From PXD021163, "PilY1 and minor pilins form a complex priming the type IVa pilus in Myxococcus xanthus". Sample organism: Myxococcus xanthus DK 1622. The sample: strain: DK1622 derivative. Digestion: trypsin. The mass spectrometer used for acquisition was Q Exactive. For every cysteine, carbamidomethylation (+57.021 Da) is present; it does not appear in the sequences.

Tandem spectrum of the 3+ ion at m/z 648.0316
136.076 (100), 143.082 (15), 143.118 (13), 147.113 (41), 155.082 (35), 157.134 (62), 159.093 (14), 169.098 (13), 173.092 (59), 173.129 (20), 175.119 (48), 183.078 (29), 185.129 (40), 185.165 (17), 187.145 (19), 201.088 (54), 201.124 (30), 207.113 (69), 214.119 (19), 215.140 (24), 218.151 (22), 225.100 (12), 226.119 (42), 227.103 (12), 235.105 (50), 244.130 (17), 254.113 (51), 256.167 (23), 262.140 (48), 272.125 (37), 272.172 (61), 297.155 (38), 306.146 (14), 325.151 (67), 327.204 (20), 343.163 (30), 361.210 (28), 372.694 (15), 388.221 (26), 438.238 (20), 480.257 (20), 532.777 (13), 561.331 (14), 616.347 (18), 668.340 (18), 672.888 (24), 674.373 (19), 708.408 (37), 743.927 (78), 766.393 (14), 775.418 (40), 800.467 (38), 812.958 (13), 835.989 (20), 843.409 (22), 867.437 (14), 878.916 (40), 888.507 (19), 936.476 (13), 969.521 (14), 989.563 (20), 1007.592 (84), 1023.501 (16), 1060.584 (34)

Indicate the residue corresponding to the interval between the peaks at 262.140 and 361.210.
Peak-to-peak difference 99.070; matches valine (V), residue mass 99.068.

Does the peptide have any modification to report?
No modifications to list.

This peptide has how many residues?
Peptide length = 19 residues.

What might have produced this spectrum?
EAAALAALSHPHIVSIVDK
Probability correct: 99%

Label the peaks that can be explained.
mz,ion
143.082,int AA
147.113,y1
157.134,int AL-CO
173.092,a2
173.129,int LS-CO
183.078,b2-H2O
185.129,int AL
201.088,b2
201.124,int LS
214.119,int AAA
225.100,int SH
244.130,a3
254.113,b3-H2O
256.167,int AAL
262.140,y2
272.125,b3
325.151,b4-H2O
327.204,int AAAL
343.163,b4
361.210,y3
438.238,b5-H2O
561.331,y5
616.347,y11++
672.888,y12++
708.408,y13++
743.927,y14++
800.467,y15++
835.989,y16++
1007.592,y9

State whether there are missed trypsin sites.
Zero.

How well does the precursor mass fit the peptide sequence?
m/z calculated: 648.0301. Resulting error: +2.4 ppm.